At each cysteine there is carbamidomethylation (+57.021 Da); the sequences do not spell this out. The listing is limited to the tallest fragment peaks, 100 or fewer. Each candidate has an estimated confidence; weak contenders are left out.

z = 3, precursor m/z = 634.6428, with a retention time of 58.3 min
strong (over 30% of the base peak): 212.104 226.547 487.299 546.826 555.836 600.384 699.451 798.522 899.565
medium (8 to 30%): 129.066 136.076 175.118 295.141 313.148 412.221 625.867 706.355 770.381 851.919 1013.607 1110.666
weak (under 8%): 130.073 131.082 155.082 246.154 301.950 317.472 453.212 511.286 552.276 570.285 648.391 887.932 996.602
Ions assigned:
* 129.066 = b2
* 136.076 = imm. Y
* 175.118 = y1
* 246.154 = y2
* 648.391 = y6
* 706.355 = y12++
* 770.381 = y13++
* 851.919 = y14++
Best match: GAAYQFTERDDFGVVAR, strong
Modifications: none
Monoisotopic mass: 1900.9068 Da
Bond coverage: 7 of 16
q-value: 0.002
Protein match: pullulanase (A4H02_06030, A0A1E3G2N4)
Termini: one end was not made by the enzyme
Order not shown by the fragments: G1-A2, F6-D11, F12-V15

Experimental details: Sample conditions: organism: Fervidobacterium sp; strain: DSM 21710; genome: CP126500. Protease used: trypsin. Mass spectrometer used: Orbitrap Exploris 480.